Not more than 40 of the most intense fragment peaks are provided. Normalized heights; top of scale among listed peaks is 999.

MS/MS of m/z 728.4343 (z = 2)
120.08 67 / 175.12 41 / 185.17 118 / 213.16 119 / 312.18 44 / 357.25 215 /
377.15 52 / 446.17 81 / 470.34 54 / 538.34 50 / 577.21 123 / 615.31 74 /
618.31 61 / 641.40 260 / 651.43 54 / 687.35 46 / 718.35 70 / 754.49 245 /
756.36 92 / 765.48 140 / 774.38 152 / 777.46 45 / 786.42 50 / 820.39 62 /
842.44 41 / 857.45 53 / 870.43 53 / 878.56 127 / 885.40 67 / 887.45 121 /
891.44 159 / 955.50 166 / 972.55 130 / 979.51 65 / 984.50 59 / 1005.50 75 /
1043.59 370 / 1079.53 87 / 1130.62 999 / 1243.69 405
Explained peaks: 357.25 -> y3, 470.34 -> y4, 641.40 -> y6, 754.49 -> y7, 972.55 -> y8, 1043.59 -> y9, 1130.62 -> y10, 213.16 -> b2, 185.17 -> a2, 377.15 -> int SAW[Dioxidation]
What it could be:
1) VLLSAW[Dioxidation]LGNLPLK (0.90)
Modified residues: dioxidation on W6; Chemical formula: C69H114N16O18; Intensity explained: 48%; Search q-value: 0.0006; Taxon: Toxoplasma gondii; Neutral mass: 1454.854 Da

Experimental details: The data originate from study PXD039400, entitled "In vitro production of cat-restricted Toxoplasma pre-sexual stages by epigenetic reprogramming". Species in the dataset: Homo sapiens and Toxoplasma gondii RH. Recorded for this sample: strain: RH AP2XII-1 mAID / AP2XI-2 mAID; material: infected human foreskin fibroblast cells; genotype: AP2XII-1 and AP2XI-2 conditional double knockdown (auxin-inducible degron); treatment: indole-3-acetic acid (AP2 depletion); time: 48 h; medium: DMEM with 10% fetal bovine serum. Digested with trypsin. What were the spectra measured on? Q Exactive HF.